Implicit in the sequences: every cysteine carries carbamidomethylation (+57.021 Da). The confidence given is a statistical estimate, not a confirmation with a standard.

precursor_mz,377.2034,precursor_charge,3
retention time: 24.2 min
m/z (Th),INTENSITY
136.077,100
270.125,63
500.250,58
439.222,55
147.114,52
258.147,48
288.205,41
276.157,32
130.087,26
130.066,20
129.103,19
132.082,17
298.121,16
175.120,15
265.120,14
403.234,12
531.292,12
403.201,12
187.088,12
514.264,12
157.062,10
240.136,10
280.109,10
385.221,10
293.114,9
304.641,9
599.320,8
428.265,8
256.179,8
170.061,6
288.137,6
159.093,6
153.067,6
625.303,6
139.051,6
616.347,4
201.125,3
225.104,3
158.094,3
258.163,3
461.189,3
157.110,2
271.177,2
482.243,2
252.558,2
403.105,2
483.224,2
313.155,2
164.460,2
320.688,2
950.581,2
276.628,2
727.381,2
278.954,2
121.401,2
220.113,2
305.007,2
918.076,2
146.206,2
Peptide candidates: {"RVEDVQDLR": "very strong, 99%"}
Elemental formula: C46H80N16O17 | Calculated monoisotopic mass: 1128.5887 Da | Explained intensity: 23% | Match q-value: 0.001 | Protein match: Ataxin-2-like protein (LOC113495904, A0A7E5VQT9) | Location: 424-432 | Observed mass: 1128.588 Da | Order taken from the database: R1-V2
Assigned peaks: 157.110 is y1-H2O | 158.094 is y1-NH3 | 175.120 is y1 | 256.179 is b2 | 271.177 is y2-NH3 | 288.205 is y2 | 385.221 is b3 | 403.234 is y3 | 482.243 is b4-H2O | 483.224 is b4-NH3 | 500.250 is b4 | 514.264 is y4-NH3 | 531.292 is y4 | 599.320 is b5 | 727.381 is b6

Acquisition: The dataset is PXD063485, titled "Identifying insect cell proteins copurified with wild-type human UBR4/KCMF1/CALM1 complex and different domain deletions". The sample was obtained from Trichoplusia ni. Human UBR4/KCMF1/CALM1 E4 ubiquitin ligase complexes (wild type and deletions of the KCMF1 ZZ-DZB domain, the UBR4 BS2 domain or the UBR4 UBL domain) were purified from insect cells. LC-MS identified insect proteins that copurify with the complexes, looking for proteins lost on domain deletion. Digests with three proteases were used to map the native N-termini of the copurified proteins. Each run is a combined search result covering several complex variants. Sample conditions: strain: High Five cells; material: purified recombinant human UBR4/KCMF1/CALM1 complex with copurified insect proteins; extract: HisTrap affinity and size-exclusion purification. Proteins were proteolysed with trypsin. Mass spectrometer Orbitrap Exploris 480, fragmentation HCD.